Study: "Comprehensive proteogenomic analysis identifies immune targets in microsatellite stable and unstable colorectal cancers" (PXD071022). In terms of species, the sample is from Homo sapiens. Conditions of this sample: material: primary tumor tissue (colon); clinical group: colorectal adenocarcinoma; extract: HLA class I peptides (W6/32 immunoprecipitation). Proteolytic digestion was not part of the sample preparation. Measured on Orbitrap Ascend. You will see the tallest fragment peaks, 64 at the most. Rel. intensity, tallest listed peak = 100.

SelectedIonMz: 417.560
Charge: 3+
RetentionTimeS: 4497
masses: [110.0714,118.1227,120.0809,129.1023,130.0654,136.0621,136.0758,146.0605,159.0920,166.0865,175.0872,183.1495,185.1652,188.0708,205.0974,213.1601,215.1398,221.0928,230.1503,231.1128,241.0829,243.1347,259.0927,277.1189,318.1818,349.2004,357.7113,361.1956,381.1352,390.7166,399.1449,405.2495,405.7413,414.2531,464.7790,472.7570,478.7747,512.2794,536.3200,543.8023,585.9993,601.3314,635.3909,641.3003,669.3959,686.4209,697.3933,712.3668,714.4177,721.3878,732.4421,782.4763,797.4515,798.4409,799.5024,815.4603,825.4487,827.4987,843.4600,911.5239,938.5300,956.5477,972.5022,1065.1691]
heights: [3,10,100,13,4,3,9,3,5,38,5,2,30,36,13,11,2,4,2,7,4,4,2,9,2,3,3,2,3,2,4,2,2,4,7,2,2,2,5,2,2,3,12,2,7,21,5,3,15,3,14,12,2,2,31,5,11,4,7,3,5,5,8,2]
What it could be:
1) KTKENILEEF | high
Mods: none
Share of listed intensity explained: 46%
Bonds covered: 6 of 9
Source protein: Heterogeneous nuclear ribonucleoprotein R (HNRNPR, O43390)
Protein positions: 257-266
Protein's organism: Homo sapiens
Order not shown by the fragments: K1-T2, K3-N5
Peak identities: y1 = 166.0865; b2 = 230.1503; b5 = 601.3314; b6 = 714.4177; b6 2+ = 357.7113; b7 = 827.4987; b7 2+ = 414.2531; b8 = 956.5477; b8 2+ = 478.7747; y2-H2O = 277.1189; b6-NH3 = 697.3933; b6-NH3 2+ = 349.2004; b7-H2O 2+ = 405.2495; b7-NH3 2+ = 405.7413; b8-H2O = 938.5300; a6 = 686.4209; a7 = 799.5024; imm F = 120.0809